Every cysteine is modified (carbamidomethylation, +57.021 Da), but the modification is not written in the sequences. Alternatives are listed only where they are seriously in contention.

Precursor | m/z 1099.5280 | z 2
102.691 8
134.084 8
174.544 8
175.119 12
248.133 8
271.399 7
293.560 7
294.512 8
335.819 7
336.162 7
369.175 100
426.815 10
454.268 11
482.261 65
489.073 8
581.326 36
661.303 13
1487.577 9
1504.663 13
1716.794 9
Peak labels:
  175.119 y1 +R
  661.303 y5
  1504.663 y13
  1716.794 y15 +VL
  369.175 b4
  482.261 b5 +I
  581.326 b6 +V
  454.268 a5
Plausible peptides:
  (+26)-DLGGIVLANACGPCIGQWDR, tentative, 40%
Precursor neutral mass: 2197.041 Da

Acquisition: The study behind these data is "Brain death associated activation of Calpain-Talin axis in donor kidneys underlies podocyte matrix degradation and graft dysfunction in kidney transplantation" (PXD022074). The origin of the sample is Homo sapiens. The sample: run type: fraction series; material: kidney cortex biopsy, pooled; fraction: gel slice 09. The enzyme used for digestion was trypsin. Instrument of acquisition: Q Exactive HF.